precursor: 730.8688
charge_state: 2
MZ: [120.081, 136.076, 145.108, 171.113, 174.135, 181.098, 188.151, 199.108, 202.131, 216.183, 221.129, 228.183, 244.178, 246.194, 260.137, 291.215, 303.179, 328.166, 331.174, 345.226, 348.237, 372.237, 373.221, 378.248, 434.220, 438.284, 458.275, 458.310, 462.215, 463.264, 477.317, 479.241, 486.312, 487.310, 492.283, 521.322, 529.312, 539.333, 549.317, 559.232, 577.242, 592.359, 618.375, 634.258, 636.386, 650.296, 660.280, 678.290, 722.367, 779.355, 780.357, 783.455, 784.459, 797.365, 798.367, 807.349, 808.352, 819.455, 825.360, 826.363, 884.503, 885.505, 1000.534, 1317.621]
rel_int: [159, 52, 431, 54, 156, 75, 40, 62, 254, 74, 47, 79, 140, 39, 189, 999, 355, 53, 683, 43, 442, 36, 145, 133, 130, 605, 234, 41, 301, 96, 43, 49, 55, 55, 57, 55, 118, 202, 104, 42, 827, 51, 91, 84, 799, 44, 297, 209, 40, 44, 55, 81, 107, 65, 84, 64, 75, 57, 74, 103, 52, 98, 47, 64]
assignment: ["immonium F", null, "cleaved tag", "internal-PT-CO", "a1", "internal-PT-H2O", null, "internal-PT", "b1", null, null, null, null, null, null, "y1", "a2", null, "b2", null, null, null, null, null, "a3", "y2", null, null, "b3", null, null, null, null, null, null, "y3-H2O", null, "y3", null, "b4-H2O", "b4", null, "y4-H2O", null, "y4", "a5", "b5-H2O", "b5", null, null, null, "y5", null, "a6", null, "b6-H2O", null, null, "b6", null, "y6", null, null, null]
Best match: [+144.1021]-GEMDTFPTFK[+144.1021] (confidence 99%)
Modifications: an iTRAQ 4-plex tag on the N-terminus and an iTRAQ 4-plex tag on K10
Elemental formula: C61[13C]6H101N13[15N]2O19S
Theoretical neutral mass: 1459.7261 Da
Precursor error: -2.1 ppm
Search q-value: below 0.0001
Source protein: ATP synthase peripheral stalk subunit F6, mitochondrial (Atp5pf, P97450)
Organism: Mus musculus

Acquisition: The origin of the sample is Mus musculus. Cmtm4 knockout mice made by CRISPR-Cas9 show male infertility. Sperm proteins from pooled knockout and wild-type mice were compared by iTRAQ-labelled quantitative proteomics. Sample details: material: sperm; itraq mix: Cmtm4 knockout and wild type. The digest was prepared with trypsin. Mass spectrometer used: Q Exactive.